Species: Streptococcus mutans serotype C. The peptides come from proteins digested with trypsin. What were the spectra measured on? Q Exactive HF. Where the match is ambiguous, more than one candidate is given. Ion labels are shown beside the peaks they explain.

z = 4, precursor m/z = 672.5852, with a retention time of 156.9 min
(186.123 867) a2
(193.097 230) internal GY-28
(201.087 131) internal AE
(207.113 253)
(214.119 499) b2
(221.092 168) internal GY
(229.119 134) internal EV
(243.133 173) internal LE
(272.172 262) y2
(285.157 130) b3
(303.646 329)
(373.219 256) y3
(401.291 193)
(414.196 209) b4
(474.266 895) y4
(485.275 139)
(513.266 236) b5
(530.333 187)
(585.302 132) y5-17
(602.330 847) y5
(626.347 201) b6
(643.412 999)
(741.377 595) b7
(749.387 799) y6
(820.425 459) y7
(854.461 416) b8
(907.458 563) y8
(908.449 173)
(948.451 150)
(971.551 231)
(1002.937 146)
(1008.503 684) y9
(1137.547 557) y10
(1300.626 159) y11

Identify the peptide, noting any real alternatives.
NVAEVLDILESFGYETSAFQTTPR - 0.99

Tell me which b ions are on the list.
b2, b3, b4, b5, b6, b7 and b8.

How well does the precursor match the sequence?
Calculated m/z 672.5854 implies an error of -0.3 ppm.

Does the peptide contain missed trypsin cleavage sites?
There are none.